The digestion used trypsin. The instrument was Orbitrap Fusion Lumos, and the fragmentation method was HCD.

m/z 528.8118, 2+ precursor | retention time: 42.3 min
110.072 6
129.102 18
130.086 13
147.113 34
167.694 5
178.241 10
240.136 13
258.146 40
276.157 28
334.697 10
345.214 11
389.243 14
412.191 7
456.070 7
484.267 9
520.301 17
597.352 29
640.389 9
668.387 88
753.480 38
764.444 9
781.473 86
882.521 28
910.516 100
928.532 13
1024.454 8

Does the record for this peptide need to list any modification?
No modification to report.

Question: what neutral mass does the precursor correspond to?
1055.609 Da, which is the difference m/z − 1.00728 multiplied by 2.

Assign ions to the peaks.
y1-H2O (129.102), y1-NH3 (130.086), y1 (147.113), y2-H2O (258.146), y2 (276.157), b6^2 (334.697), y3 (389.243), b4 (484.267), prec-NH3^2 (520.301), b5 (597.352), a6 (640.389), b6 (668.387), a7 (753.480), b7-NH3 (764.444), b7 (781.473), a8 (882.521), b8 (910.516)

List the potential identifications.
1. RQQALALEK (0.99)